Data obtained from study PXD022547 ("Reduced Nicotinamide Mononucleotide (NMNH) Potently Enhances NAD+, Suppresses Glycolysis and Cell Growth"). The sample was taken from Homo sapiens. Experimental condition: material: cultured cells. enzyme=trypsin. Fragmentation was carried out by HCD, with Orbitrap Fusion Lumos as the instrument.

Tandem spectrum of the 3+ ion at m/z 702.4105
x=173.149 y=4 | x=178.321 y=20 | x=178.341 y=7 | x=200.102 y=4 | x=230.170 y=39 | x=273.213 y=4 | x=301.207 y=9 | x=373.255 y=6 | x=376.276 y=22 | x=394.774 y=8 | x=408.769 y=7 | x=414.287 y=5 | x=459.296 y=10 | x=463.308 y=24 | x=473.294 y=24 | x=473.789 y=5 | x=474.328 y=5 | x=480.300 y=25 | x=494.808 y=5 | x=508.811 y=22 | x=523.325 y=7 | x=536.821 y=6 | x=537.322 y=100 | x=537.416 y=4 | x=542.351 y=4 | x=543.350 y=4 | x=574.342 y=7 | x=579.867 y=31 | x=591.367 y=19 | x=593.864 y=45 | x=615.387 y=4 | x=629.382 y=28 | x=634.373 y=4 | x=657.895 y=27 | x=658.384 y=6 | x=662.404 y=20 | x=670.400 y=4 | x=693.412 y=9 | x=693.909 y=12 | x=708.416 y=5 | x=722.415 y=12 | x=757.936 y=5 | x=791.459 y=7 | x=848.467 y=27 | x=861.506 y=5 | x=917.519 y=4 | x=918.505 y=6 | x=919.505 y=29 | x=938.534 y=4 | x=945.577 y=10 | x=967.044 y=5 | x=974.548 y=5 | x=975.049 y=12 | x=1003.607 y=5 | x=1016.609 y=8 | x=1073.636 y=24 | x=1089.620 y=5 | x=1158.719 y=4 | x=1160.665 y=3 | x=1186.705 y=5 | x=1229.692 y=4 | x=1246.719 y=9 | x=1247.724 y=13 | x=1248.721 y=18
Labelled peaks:
y1	376.28
y2	463.31
y3	591.37
y4	662.40
y6	848.47
y7	919.51
y9	1089.62
b1	301.21
b3^2+	373.26
b4^2+	408.77
b5	945.58
b5^2+	473.29
b6	1016.61
b6^2+	508.81
b7	1073.64
b7^2+	537.32
b8^2+	593.86
b9^2+	629.38
b10^2+	657.90
b11^2+	722.42
b12^2+	757.94
y3-NH3	574.34
a1	273.21
internal AQ	200.10
whole tag	230.17
Peptide: (tmt)-AK(tmt)SAEAGIAGEAQSK(tmt) (near certain)
PTMs: a TMT 6/10/11-plex tag on the N-terminus, a TMT 6/10/11-plex tag on K2 and a TMT 6/10/11-plex tag on K15; Formula: C82[13C]12H160N21[15N]3O29; Monoisotopic mass: 2104.2097 Da; Matched intensity: 64%; Bond coverage: 13 of 14; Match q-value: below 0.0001; Protein's organism: Homo sapiens; Neutral mass: 2104.210 Da